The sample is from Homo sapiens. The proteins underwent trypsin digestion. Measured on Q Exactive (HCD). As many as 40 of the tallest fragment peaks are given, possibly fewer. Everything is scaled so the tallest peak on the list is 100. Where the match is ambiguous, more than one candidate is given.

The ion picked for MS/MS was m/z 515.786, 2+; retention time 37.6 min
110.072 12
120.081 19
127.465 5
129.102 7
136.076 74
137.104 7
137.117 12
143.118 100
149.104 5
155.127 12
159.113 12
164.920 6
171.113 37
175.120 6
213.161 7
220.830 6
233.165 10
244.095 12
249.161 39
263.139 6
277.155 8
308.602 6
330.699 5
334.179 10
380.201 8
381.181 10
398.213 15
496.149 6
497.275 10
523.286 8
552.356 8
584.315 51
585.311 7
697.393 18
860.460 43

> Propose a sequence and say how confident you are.
AVYISVQDK[+8.0142] (99%)

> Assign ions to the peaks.
136.076 is immonium Y, 137.117 is y1-H2O, 143.118 is a2, 155.127 is y1, 171.113 is b2, 244.095 is int. QD, 249.161 is int. YI-CO, 263.139 is int. VY, 277.155 is int. YI, 334.179 is b3, 380.201 is y3-H2O, 381.181 is y3-NH3, 398.213 is y3, 497.275 is y4, 584.315 is y5, 697.393 is y6, 860.460 is y7

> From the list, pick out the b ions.
b2 and b3.

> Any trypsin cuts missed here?
No, none.

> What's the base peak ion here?
m/z 143.118: a2, the first 2 residues (AV), charge 1+, minus CO.

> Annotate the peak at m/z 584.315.
m/z: 584.315 | Ion: y5 | Description: the last 5 residues (SVQDK), charge 1+